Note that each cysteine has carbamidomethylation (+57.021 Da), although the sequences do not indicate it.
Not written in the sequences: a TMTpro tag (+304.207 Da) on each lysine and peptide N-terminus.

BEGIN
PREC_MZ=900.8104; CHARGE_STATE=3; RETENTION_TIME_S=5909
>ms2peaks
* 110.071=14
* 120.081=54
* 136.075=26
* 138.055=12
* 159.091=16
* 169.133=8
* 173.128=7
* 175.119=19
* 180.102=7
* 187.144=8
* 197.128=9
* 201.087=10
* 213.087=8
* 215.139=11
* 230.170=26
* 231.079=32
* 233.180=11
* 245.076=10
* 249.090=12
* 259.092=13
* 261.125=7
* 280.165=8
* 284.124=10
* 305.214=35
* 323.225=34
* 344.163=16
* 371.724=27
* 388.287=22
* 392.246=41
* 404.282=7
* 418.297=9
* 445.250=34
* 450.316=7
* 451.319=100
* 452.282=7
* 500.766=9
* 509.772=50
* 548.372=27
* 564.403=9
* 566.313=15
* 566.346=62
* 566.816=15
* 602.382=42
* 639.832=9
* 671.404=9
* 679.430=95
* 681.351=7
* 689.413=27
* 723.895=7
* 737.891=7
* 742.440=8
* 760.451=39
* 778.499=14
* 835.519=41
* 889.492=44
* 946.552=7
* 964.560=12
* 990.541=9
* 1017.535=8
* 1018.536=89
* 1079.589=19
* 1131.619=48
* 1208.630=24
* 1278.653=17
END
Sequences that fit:
#1 SPLSAEELM(+15.99)TIEDEGVLDK (confidence 0.99)
Theoretical neutral mass: 2699.4072 Da
Precursor error: +0.8 ppm
Backbone bonds with an ion: 16 of 18
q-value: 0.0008
Protein match: Smoothelin (SMTN, P53814)
Residues: 576-594
Organism: Homo sapiens
Measured neutral mass: 2699.409 Da
Marked peaks: [(187.144, "TI-CO internal"), (197.128, "TI-H2O internal"), (201.087, "AE internal"), (215.139, "TI internal"), (231.079, "M(+15.99)T-H2O internal"), (245.076, "ED internal"), (249.090, "M(+15.99)T internal"), (259.092, "EE internal"), (261.125, "LM(+15.99) internal"), (305.214, "whole tag"), (392.246, "b1"), (451.319, "y1"), (566.346, "y2"), (602.382, "b3"), (671.404, "b4-H2O"), (679.430, "y3"), (689.413, "b4"), (742.440, "b5-H2O"), (760.451, "b5"), (778.499, "y4"), (835.519, "y5"), (889.492, "b6"), (946.552, "y6-H2O"), (964.560, "y6"), (990.541, "a7"), (1018.536, "b7"), (1079.589, "y7"), (1131.619, "b8"), (1208.630, "y8"), (1278.653, "b9")]

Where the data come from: The analysed material came from Homo sapiens. Digestion: trypsin. These are HCD spectra acquired on Orbitrap Exploris 480.